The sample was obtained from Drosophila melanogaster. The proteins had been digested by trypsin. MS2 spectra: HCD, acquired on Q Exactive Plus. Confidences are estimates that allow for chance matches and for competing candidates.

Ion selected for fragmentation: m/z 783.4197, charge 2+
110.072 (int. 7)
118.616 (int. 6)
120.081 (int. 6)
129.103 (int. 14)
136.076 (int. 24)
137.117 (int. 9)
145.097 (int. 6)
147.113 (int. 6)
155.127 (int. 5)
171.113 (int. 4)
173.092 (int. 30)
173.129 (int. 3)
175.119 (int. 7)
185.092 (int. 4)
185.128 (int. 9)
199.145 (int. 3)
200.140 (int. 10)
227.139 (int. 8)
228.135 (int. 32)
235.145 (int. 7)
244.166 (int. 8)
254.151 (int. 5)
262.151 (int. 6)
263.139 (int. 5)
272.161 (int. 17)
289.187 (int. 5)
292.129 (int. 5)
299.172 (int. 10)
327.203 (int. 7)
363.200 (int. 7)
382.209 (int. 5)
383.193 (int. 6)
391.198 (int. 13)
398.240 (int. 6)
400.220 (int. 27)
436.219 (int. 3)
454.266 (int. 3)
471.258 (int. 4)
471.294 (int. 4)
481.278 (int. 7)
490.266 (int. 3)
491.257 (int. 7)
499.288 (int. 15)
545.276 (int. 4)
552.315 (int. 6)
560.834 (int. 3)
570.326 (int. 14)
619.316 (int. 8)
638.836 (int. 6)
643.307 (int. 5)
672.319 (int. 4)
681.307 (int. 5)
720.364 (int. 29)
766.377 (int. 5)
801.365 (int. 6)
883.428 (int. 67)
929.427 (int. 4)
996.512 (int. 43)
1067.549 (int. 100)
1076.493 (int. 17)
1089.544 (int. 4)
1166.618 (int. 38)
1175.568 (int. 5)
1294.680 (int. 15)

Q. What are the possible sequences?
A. TAVQVAIYTQQTSR - 0.99

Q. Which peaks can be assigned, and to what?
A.
y9: 1067.549
y7: 883.428
y8: 996.512
y10: 1166.618
VQ internal: 228.135
b2: 173.092
y6: 720.364
b4: 400.220
imm. Y: 136.076
b3: 272.161
b5: 499.288
y11: 1294.680
b6: 570.326
VQ-CO internal: 200.140
AVQ internal: 299.172
AI internal: 185.128
y5: 619.316
a3: 244.166
y1: 175.119
VQV internal: 327.203
y3: 363.200
y4: 491.257
b5-H2O: 481.278
y11-H2O(2+): 638.836
a2: 145.097
b6-H2O: 552.315
y2: 262.151
AVQV internal: 398.240
b4-NH3: 383.193
b3-H2O: 254.151
b4-H2O: 382.209
AV internal: 171.113
a5: 471.294

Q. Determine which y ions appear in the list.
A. y1, y2, y3, y4, y5, y6, y7, y8, y9, y10 and y11.

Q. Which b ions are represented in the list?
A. b2, b3, b4, b5 and b6.

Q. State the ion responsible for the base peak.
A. The peak at m/z 1067.549 belongs to y9, i.e. the last 9 residues (AIYTQQTSR), charge 1+.

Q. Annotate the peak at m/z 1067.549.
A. The peak at m/z 1067.549 is assigned to y9, which represents the last 9 residues (AIYTQQTSR), charge 1+.